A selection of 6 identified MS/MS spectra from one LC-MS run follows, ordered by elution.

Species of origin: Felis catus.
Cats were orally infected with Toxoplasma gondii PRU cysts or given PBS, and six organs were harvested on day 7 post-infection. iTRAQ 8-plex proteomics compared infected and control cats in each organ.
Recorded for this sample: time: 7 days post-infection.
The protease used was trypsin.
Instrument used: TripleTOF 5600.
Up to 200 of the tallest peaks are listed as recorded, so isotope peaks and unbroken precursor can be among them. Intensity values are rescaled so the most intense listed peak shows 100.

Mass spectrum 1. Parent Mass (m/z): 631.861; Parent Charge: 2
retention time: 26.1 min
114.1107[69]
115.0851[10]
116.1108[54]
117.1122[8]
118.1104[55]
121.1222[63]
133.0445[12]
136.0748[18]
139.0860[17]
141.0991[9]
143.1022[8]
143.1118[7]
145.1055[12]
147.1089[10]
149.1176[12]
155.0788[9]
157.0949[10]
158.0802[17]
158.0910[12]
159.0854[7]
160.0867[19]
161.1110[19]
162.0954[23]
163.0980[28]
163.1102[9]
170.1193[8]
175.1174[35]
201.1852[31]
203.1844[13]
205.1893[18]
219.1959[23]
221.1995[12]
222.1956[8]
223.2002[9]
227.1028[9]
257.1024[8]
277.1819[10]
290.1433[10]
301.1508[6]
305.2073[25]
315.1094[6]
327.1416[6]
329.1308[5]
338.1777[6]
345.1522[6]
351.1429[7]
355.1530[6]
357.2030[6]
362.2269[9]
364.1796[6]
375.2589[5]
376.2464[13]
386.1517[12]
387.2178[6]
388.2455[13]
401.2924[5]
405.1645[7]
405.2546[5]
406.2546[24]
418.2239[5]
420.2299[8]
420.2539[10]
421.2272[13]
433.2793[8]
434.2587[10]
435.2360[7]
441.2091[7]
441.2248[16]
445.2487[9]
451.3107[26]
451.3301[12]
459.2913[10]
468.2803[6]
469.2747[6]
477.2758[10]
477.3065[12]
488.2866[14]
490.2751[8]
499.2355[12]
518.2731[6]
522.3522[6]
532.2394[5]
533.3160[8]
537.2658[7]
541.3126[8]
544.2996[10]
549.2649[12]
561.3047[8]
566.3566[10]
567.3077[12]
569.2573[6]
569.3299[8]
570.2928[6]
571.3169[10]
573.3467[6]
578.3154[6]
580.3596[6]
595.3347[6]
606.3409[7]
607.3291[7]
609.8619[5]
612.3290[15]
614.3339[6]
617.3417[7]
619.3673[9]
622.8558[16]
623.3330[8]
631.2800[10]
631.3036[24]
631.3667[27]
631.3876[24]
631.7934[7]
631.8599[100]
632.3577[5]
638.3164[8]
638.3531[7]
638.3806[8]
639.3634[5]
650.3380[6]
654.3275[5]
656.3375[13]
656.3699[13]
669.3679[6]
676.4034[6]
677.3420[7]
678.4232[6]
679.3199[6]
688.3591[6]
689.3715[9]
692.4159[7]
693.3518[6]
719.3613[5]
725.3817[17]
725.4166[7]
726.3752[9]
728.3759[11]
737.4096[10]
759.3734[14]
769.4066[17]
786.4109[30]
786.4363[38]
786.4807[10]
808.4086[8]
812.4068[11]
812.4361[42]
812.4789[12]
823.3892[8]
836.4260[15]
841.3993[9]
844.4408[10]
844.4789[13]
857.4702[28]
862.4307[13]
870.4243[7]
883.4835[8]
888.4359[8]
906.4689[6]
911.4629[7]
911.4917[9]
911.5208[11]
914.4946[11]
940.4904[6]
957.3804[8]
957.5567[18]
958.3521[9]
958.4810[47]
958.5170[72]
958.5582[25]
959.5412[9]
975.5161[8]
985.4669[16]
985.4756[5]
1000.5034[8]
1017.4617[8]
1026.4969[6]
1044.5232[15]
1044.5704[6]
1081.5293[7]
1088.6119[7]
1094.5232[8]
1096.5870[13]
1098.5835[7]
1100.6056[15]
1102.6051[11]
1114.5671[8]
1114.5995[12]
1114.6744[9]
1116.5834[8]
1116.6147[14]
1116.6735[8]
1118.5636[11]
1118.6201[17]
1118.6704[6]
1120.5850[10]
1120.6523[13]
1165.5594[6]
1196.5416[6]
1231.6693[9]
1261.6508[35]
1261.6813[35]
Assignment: [iTRAQ8plex]-TAPQC[Carbamidomethyl]LLR (very high)
Assignments:
| m/z | ion |
|---|---|
| 114.1107 | reporter |
| 116.1108 | reporter |
| 117.1122 | reporter |
| 118.1104 | reporter |
| 121.1222 | reporter |
| 158.0910 | y1-NH3 |
| 175.1174 | y1 |
| 406.2546 | b1 |
| 459.2913 | b2-H2O |
| 477.3065 | b2 |
| 544.2996 | y4-NH3 |
| 561.3047 | y4 |
| 622.8558 | precursor-H2O++ |
| 631.8599 | precursor++ |
| 632.3577 | precursor++ iso1 |
| 689.3715 | y5 |
| 769.4066 | y6-NH3 |
| 786.4363 | y6 |
| 844.4408 | b5-H2O |
| 857.4702 | y7 |
| 862.4307 | b5 |
| 958.4810 | b6-NH3 |
| 975.5161 | b6 |
| 1088.6119 | b7 |

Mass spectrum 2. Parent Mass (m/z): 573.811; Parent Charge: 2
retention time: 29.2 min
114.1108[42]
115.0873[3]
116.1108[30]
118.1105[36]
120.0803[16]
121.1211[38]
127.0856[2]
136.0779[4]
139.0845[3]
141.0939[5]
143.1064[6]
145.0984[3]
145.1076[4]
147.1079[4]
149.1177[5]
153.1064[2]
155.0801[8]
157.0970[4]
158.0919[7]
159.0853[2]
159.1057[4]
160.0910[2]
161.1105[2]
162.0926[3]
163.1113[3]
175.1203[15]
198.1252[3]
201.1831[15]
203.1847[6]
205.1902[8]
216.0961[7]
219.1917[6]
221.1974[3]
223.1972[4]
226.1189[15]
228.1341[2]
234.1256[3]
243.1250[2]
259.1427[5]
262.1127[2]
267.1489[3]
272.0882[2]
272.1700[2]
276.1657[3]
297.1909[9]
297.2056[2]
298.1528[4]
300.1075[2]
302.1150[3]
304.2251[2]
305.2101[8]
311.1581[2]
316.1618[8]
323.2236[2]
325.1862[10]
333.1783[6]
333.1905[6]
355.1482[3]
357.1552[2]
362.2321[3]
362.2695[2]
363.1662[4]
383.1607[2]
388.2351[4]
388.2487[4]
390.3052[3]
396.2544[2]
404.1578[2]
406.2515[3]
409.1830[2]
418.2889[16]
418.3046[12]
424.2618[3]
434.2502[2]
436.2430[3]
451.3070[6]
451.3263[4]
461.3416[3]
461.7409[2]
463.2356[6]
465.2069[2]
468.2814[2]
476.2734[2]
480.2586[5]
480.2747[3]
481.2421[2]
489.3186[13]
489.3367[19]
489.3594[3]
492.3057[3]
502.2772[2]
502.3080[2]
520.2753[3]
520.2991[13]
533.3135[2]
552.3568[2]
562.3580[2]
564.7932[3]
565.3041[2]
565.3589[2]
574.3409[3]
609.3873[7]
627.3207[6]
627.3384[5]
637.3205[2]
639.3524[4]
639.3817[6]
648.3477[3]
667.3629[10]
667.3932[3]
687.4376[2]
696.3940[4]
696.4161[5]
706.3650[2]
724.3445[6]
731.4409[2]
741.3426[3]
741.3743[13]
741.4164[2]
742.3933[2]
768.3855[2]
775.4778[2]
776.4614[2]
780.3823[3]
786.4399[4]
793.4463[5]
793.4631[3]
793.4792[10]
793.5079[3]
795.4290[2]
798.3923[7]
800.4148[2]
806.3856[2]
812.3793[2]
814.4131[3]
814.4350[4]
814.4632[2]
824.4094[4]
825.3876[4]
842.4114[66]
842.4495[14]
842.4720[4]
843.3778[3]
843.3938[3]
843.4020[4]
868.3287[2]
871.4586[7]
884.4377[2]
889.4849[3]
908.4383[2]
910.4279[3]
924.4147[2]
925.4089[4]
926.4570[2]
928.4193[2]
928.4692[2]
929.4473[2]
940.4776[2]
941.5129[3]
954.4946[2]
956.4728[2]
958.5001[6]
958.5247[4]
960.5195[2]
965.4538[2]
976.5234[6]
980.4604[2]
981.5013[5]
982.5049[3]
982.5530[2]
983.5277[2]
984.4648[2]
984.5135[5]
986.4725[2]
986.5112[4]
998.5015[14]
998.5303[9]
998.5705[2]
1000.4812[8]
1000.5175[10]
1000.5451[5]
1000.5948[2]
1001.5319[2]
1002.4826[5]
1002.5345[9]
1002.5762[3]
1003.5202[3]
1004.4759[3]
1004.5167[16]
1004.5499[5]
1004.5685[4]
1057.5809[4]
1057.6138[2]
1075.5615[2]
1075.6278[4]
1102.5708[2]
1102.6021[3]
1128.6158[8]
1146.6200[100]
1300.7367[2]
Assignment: [iTRAQ8plex]-TNFFGTR (high)
Assignments:
| m/z | ion |
|---|---|
| 114.1108 | reporter |
| 116.1108 | reporter |
| 118.1105 | reporter |
| 121.1211 | reporter |
| 158.0919 | y1-NH3 |
| 175.1203 | y1 |
| 259.1427 | y2-NH3 |
| 276.1657 | y2 |
| 305.2101 | whole tag |
| 316.1618 | y3-NH3 |
| 333.1905 | y3 |
| 406.2515 | b1 |
| 463.2356 | y4-NH3 |
| 480.2586 | y4 |
| 492.3057 | a2 |
| 520.2991 | b2 |
| 565.3041 | precursor-NH3++ |
| 627.3207 | y5 |
| 639.3817 | a3 |
| 667.3629 | b3 |
| 724.3445 | y6-NH3 |
| 741.3743 | y6 |
| 786.4399 | a4 |
| 814.4350 | b4 |
| 871.4586 | b5 |
| 954.4946 | b6-H2O |
| 1146.6200 | precursor |

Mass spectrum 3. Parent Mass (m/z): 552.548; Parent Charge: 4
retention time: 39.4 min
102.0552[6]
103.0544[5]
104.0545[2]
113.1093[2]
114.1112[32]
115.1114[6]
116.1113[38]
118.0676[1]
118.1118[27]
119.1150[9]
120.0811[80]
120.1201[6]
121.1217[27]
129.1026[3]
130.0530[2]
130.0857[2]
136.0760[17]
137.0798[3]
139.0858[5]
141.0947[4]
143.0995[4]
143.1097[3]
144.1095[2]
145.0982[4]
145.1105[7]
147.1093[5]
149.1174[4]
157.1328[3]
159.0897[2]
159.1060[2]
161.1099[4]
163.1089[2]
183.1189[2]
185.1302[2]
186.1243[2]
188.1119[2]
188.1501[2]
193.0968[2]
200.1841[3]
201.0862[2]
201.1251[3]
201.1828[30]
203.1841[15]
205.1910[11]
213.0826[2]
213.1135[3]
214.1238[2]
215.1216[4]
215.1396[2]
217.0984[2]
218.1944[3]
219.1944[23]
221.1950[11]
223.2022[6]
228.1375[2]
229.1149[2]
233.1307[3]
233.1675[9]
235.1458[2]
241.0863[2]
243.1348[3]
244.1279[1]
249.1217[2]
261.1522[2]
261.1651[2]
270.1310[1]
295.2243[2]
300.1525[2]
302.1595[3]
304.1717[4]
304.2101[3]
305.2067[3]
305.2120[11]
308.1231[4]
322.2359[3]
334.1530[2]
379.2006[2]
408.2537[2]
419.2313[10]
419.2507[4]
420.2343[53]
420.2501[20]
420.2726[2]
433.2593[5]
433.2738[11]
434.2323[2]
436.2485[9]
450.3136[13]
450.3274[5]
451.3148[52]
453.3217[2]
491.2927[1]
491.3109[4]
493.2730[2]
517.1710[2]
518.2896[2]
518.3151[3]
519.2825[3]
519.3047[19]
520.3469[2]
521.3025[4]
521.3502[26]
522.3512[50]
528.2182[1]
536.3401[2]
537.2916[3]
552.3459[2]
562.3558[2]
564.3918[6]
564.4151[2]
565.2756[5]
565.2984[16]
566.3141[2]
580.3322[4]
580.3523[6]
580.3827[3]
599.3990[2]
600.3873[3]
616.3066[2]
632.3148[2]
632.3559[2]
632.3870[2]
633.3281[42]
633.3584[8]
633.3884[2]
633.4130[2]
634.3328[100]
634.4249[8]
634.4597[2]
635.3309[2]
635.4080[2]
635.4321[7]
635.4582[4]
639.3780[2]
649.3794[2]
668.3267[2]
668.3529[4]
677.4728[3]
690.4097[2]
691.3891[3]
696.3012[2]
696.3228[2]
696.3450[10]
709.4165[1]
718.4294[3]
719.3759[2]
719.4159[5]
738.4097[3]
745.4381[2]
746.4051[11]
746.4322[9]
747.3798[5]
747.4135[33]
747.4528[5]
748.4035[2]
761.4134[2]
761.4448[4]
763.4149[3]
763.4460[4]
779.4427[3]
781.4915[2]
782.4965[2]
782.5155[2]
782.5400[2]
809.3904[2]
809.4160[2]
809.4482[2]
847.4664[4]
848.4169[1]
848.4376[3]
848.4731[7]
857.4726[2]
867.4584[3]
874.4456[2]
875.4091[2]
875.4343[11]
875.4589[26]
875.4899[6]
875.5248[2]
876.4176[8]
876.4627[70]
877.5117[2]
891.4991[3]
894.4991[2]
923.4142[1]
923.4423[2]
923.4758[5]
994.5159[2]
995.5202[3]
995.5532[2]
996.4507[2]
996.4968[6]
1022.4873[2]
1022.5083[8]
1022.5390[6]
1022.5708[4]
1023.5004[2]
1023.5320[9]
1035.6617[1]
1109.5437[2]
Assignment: [iTRAQ8plex]-MEMINVSGYVAQEK[iTRAQ8plex] (very high)
Assignments:
| m/z | ion |
|---|---|
| 102.0552 | immonium E |
| 104.0545 | immonium M |
| 113.1093 | reporter |
| 114.1112 | reporter |
| 115.1114 | reporter |
| 116.1113 | reporter |
| 118.1118 | reporter |
| 119.1150 | reporter |
| 120.1201 | reporter |
| 121.1217 | reporter |
| 136.0760 | immonium Y |
| 137.0798 | immonium Y iso1 |
| 244.1279 | int. VSG |
| 305.2120 | whole tag |
| 308.1231 | int. SGY |
| 408.2537 | a1 |
| 436.2485 | b1 |
| 451.3148 | y1 |
| 521.3025 | y6++ |
| 537.2916 | a2 |
| 562.3558 | y2-H2O |
| 565.2984 | b2 |
| 580.3523 | y2 |
| 634.3328 | y9-NH3++ |
| 668.3529 | a3 |
| 690.4097 | y3-H2O |
| 691.3891 | y3-NH3 |
| 696.3450 | b3 |
| 747.4135 | y11-H2O++ |
| 761.4448 | y4-H2O |
| 779.4427 | y4 |
| 809.4160 | b4 |
| 923.4758 | b5 |
| 1022.5390 | b6 |

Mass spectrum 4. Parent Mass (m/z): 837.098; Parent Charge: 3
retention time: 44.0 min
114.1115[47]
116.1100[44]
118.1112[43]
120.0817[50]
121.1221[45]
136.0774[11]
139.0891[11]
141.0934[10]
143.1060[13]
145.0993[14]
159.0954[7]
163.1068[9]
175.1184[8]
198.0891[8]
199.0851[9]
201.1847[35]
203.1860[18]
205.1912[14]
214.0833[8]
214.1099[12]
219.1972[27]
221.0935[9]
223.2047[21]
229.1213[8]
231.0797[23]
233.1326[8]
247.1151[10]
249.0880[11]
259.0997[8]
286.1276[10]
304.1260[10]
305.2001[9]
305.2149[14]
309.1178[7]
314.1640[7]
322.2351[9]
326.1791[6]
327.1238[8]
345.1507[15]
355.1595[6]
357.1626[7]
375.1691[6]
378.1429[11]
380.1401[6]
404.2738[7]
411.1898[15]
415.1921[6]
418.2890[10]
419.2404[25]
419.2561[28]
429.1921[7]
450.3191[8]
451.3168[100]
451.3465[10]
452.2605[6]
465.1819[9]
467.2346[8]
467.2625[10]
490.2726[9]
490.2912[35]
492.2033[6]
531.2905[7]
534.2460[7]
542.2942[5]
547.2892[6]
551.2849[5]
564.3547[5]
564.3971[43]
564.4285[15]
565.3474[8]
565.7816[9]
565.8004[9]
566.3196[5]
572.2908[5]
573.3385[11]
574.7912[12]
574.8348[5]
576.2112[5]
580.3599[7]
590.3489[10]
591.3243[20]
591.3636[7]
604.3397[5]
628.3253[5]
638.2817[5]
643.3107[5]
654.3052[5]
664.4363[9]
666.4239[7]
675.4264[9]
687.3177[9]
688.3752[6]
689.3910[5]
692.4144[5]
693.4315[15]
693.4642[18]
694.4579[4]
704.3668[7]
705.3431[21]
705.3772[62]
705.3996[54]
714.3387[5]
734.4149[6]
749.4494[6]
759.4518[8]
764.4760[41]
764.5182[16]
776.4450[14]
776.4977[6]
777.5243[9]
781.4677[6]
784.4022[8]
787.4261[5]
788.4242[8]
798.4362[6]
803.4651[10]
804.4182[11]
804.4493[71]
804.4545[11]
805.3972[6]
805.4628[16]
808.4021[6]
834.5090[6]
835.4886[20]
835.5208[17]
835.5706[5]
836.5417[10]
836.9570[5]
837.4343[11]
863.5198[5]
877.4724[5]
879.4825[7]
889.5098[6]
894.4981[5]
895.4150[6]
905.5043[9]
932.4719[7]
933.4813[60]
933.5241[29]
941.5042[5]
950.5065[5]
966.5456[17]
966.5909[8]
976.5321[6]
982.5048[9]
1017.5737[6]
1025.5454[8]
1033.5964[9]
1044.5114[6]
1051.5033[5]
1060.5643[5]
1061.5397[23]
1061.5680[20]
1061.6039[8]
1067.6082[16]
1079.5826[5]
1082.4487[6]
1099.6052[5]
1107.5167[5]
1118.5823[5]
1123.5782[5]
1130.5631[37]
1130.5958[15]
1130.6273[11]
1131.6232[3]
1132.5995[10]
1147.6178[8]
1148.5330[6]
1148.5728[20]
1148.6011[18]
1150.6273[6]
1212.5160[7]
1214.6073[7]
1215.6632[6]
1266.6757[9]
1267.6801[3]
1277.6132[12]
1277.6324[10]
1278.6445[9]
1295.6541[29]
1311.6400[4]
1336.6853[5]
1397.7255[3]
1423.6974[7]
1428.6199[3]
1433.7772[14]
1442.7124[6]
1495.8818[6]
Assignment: [iTRAQ8plex]-NATNVEQSFM[Oxidation]TMAAEIK[iTRAQ8plex] (very high)
Assignments:
| m/z | ion |
|---|---|
| 114.1115 | reporter |
| 116.1100 | reporter |
| 118.1112 | reporter |
| 121.1221 | reporter |
| 375.1691 | int. TMAA |
| 419.2561 | b1 |
| 451.3168 | y1 |
| 490.2912 | b2 |
| 492.2033 | int. EQSF |
| 564.3971 | y2 |
| 573.3385 | b3-H2O |
| 591.3243 | b3 |
| 675.4264 | y3-H2O |
| 693.4315 | y3 |
| 705.3772 | b4 |
| 764.4760 | y4 |
| 776.4450 | a5 |
| 787.4261 | b5-NH3 |
| 804.4493 | b5 |
| 933.4813 | b6 |
| 966.5456 | y6 |
| 1044.5114 | b7-NH3 |
| 1061.5397 | b7 |
| 1067.6082 | y7 |
| 1130.5631 | b8-H2O |
| 1148.5728 | b8 |
| 1150.6273 | y8-CH4SO |
| 1277.6324 | b9-H2O |
| 1278.6445 | b9-H2O iso1 |
| 1295.6541 | b9 |

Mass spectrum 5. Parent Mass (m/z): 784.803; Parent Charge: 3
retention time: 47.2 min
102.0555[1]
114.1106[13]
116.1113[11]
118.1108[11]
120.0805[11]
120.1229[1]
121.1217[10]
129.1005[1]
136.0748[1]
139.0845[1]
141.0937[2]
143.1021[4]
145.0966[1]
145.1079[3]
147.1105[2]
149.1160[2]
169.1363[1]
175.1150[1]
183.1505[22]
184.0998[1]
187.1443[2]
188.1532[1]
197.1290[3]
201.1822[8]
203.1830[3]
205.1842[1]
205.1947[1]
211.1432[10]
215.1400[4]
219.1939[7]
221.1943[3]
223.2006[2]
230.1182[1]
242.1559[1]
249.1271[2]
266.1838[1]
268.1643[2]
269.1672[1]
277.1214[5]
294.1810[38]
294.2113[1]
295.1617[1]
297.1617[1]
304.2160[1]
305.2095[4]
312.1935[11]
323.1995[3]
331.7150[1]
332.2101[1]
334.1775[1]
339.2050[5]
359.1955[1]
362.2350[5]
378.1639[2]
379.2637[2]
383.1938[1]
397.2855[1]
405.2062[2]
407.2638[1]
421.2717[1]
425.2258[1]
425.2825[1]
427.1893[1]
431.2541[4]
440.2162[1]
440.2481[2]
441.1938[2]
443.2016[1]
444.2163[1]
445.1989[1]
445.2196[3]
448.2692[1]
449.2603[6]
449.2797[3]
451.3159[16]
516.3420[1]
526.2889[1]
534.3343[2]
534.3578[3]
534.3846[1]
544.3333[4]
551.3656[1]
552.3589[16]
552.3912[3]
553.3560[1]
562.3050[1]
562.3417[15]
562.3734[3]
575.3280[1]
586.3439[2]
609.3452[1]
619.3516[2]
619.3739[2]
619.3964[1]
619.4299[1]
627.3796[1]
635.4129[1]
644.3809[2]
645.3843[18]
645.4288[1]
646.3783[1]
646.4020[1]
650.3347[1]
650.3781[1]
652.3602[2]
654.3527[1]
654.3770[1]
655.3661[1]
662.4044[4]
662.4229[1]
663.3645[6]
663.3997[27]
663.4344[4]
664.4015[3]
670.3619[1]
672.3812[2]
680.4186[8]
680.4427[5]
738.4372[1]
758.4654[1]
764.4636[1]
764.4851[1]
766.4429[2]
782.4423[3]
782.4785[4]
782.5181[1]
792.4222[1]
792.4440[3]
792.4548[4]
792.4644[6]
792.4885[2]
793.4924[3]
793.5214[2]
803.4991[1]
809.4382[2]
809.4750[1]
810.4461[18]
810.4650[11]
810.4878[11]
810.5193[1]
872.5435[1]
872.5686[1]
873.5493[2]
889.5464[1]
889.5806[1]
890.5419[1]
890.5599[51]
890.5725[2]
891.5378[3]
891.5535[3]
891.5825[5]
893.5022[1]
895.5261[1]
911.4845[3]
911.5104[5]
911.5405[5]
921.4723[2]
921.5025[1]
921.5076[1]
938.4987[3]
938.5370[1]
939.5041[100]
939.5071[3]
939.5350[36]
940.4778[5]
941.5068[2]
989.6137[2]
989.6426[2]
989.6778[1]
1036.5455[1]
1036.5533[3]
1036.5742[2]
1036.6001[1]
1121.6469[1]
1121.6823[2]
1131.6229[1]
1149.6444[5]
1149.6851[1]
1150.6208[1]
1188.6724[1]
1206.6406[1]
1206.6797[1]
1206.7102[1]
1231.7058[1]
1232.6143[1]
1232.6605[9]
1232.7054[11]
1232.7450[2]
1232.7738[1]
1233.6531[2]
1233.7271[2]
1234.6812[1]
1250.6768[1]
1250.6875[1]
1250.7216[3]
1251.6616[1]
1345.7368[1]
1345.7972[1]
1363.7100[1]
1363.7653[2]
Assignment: [iTRAQ8plex]-GSLTFEPLTLVPIQTK[iTRAQ8plex] (very high)
Assignments:
| m/z | ion |
|---|---|
| 102.0555 | immonium E |
| 114.1106 | reporter |
| 116.1113 | reporter |
| 118.1108 | reporter |
| 120.1229 | reporter |
| 121.1217 | reporter |
| 187.1443 | int. LT-CO |
| 197.1290 | int. VP |
| 211.1432 | int. PL |
| 215.1400 | int. LT |
| 305.2095 | whole tag |
| 331.7150 | y3-H2O++ |
| 362.2350 | b1 |
| 378.1639 | int. TFE |
| 421.2717 | a2 |
| 431.2541 | b2-H2O |
| 440.2481 | int. PIQT |
| 449.2603 | b2 |
| 451.3159 | y1 |
| 534.3578 | a3 |
| 544.3333 | b3-H2O |
| 552.3589 | y2 |
| 562.3417 | b3 |
| 645.3843 | b4-H2O |
| 662.4044 | y3-H2O |
| 663.3997 | b4 |
| 664.4015 | b4 iso1 |
| 680.4186 | y3 |
| 792.4548 | b5-H2O |
| 793.5214 | y4 |
| 810.4650 | b5 |
| 872.5435 | y5-H2O |
| 873.5493 | y5-NH3 |
| 890.5599 | y5 |
| 911.5104 | a6 |
| 921.5025 | b6-H2O |
| 939.5041 | b6 |
| 989.6426 | y6 |
| 1036.5533 | b7 |
| 1121.6469 | a8 |
| 1131.6229 | b8-H2O |
| 1149.6444 | b8 |
| 1232.6605 | b9-H2O |
| 1250.6875 | b9 |
| 1345.7368 | b10-H2O |
| 1363.7653 | b10 |

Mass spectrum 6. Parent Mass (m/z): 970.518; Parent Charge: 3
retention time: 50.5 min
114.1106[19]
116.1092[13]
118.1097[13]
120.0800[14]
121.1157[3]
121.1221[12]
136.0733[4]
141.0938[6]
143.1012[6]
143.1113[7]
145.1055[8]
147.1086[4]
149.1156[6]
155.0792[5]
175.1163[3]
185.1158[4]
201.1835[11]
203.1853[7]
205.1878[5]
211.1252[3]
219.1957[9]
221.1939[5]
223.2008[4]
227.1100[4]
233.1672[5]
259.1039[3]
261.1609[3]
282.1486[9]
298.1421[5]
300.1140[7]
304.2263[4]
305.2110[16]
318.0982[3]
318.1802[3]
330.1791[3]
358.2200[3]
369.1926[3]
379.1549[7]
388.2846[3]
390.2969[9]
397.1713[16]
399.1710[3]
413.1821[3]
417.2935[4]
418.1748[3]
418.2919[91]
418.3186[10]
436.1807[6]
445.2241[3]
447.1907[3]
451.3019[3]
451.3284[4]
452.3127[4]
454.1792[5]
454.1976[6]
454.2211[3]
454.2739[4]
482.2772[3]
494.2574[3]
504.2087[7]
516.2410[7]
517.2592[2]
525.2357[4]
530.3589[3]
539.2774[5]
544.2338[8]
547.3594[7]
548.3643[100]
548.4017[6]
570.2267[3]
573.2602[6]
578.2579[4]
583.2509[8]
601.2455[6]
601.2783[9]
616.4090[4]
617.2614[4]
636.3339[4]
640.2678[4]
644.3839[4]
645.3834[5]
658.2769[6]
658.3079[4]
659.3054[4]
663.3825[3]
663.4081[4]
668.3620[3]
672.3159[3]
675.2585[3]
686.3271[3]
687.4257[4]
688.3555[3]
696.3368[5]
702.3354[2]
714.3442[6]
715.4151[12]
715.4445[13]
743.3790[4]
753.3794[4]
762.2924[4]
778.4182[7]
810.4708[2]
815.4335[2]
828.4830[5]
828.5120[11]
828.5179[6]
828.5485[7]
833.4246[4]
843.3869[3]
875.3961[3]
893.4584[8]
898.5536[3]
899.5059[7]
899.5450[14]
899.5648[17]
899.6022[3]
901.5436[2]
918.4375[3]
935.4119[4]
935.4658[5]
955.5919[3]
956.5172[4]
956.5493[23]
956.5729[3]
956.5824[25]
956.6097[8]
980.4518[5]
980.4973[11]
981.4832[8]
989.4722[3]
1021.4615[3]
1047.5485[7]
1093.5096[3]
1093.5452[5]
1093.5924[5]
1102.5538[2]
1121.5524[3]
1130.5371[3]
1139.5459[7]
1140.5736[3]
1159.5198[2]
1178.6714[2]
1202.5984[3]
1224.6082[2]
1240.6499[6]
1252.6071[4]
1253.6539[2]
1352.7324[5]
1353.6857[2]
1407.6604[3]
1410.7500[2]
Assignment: [iTRAQ8plex]-IPEALAGPPSDFGLFLSDDDPK[iTRAQ8plex] (very high)
Assignments:
| m/z | ion |
|---|---|
| 114.1106 | reporter |
| 116.1092 | reporter |
| 118.1097 | reporter |
| 121.1157 | reporter |
| 121.1221 | reporter |
| 305.2110 | whole tag |
| 318.1802 | int. FGL |
| 390.2969 | a1 |
| 397.1713 | int. PPSD |
| 418.2919 | b1 |
| 504.2087 | int. PSDFG |
| 530.3589 | y2-H2O |
| 539.2774 | int. PEALAG |
| 548.3643 | y2 |
| 616.4090 | a3 |
| 644.3839 | b3 |
| 645.3834 | y3-H2O |
| 663.4081 | y3 |
| 668.3620 | y9-H2O++ |
| 715.4151 | b4 |
| 778.4182 | y4 |
| 828.5120 | b5 |
| 893.4584 | y5 |
| 899.5450 | b6 |
| 956.5824 | b7 |
| 980.4973 | y6 |
| 1093.5452 | y7 |
| 1240.6499 | y8 |
| 1352.7324 | b11 |
| 1410.7500 | y10 |